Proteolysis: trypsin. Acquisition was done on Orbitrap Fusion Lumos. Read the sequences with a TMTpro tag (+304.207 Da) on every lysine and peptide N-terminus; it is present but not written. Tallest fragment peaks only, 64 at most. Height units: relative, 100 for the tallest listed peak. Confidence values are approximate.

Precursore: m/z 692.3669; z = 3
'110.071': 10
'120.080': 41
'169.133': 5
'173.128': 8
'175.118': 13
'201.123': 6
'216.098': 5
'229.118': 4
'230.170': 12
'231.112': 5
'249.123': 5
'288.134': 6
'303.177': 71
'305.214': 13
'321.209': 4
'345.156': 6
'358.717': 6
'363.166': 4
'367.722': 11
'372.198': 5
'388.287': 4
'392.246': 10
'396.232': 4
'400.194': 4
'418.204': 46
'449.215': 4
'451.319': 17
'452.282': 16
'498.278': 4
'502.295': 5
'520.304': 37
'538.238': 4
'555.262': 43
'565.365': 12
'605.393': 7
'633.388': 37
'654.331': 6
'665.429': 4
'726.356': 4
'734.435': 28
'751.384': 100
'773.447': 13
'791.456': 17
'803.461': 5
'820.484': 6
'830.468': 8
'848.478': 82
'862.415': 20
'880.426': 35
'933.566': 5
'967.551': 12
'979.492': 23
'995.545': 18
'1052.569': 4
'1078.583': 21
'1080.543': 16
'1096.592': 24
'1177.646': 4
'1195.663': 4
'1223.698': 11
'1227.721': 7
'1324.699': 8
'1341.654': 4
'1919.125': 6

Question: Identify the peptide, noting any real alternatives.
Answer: SQLTGGFTVEPVHDGAR
Chance of being right: 99%

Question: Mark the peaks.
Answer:
- imm. H, 110.07
- imm. F, 120.08
- int. TV-CO, 173.13
- y1, 175.12
- int. TV, 201.12
- int. TGG, 216.10
- int. VE, 229.12
- int. FT-H2O, 231.11
- int. FT, 249.12
- y3, 303.18
- cleaved tag, 305.21
- int. TGGF, 363.17
- b1, 392.25
- y4-H2O, 400.19
- y4, 418.20
- int. PVHD, 449.22
- b2-H2O, 502.30
- b2, 520.30
- y5-NH3, 538.24
- y5, 555.26
- a3, 605.39
- b3, 633.39
- y6, 654.33
- b4, 734.44
- y7, 751.38
- b5-H2O, 773.45
- b5, 791.46
- a6, 820.48
- b6-H2O, 830.47
- b6, 848.48
- y8-H2O, 862.42
- y8, 880.43
- a7, 967.55
- y9, 979.49
- b7, 995.55
- b8-H2O, 1078.58
- y10, 1080.54
- b8, 1096.59
- b9-H2O, 1177.65
- b9, 1195.66
- b10, 1324.70
- y13, 1341.65

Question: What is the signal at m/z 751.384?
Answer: The peak at m/z 751.384 is the ion y7, which here means the last 7 residues (PVHDGAR), charge 1+.